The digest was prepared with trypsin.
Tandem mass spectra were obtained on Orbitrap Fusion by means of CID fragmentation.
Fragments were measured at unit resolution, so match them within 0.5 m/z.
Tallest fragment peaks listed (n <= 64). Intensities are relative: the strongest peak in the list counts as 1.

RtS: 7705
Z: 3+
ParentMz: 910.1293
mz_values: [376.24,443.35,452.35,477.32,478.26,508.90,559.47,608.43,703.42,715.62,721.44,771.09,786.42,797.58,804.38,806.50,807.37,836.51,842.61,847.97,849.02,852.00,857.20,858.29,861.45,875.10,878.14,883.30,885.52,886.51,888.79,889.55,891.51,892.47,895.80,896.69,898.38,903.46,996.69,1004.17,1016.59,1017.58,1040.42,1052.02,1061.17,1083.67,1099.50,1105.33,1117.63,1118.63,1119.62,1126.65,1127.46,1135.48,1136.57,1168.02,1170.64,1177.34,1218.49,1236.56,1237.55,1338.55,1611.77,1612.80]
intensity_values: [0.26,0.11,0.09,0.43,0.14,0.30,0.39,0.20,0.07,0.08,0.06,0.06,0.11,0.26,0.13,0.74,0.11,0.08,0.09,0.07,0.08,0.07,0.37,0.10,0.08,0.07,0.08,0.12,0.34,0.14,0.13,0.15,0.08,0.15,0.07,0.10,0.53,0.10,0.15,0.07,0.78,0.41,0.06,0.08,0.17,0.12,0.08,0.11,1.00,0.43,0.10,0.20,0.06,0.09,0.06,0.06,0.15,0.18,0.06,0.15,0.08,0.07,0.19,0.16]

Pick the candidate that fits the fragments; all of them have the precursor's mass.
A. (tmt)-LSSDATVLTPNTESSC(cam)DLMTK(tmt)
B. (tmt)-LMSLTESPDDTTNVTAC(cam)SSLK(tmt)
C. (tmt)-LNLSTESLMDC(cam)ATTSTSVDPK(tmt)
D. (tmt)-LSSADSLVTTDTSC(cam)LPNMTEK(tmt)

Which one? A, (tmt)-LSSDATVLTPNTESSC(cam)DLMTK(tmt). The b and y ion matches total 16 for A, 1 for B, 5 for C and 4 for D.

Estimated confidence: 0.99
Explained peaks: 376.24 [y1]; 477.32 [y2]; 608.43 [y3]; 721.44 [y4]; 836.51 [y5]; 1083.67 [y7]; 1170.64 [y8]; 1611.77 [y12]; 806.50 [y12++]; 857.20 [y13++]; 804.38 [b6]; 903.46 [b7]; 452.35 [b7++]; 1016.59 [b8]; 508.90 [b8++]; 1117.63 [b9]; 559.47 [b9++]; 715.62 [b12++]; 1061.17 [b18++]; 1126.65 [b19++]; 1177.34 [b20++]; 797.58 [y12-H2O++]; 847.97 [y13-H2O++]; 786.42 [b6-H2O]; 885.52 [b7-H2O]; 771.09 [b13-H2O++]; 1052.02 [b18-H2O++]; 1168.02 [b20-H2O++]; 478.26 [y2 isotope]; 886.51 [b7-H2O isotope]; 1017.58 [b8 isotope]; 1118.63 [b9 isotope]; 1612.80 [y12 isotope]